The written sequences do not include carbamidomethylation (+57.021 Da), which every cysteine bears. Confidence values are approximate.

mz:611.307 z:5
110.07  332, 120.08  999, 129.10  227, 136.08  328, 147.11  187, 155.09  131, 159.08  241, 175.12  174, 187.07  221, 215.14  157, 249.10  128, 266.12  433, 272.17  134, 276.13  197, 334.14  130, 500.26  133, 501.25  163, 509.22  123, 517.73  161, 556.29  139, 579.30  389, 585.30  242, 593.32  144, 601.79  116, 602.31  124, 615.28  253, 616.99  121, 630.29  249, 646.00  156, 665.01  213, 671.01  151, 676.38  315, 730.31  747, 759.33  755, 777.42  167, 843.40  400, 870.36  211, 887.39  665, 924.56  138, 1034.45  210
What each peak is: 175.12 y(1) +R | 272.17 y(2) +P | 500.26 y(4) +NN | 615.28 y(5) +D | 730.31 y(6) +D | 843.40 y(7) +I | 266.12 b(2) +HQ | 556.29 b(14)^3 | 585.30 b(15)^3 +S | 671.01 b(18)^3 +LSG | 249.10 b(2)-NH3 | 110.07 imm(H) | 120.08 imm(F)
First choice: HQPPPIRNLHQSNFSLSGAQIDDNNPR
Match probability: 0.90
Molecular formula: C130H202N44O42
Calculated monoisotopic mass: 3051.5023 Da
Intensity explained: 41%
Cleavages seen: 10 of 26
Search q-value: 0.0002
Residues whose order the peaks leave open: H1-Q2, P3-F14, L16-G18, A19-Q20
Probably co-isolated: DAFQEEYYR [z=2] - 187.07 b(2) | 334.14 b(3) | 501.25 y(3) | 630.29 y(4) | 759.33 y(5) | 887.39 y(6) | 1034.45 y(7)

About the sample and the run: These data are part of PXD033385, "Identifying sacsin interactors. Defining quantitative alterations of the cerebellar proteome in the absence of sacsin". The study covers Homo sapiens and Mus musculus. Sample details: strain: C57BL/6; material: cerebellum; genotype: wild type; extract: whole tissue lysate (8 M urea); method: Orbitrap Exploris 480. For digestion, trypsin was used. How were the ions fragmented? By HCD.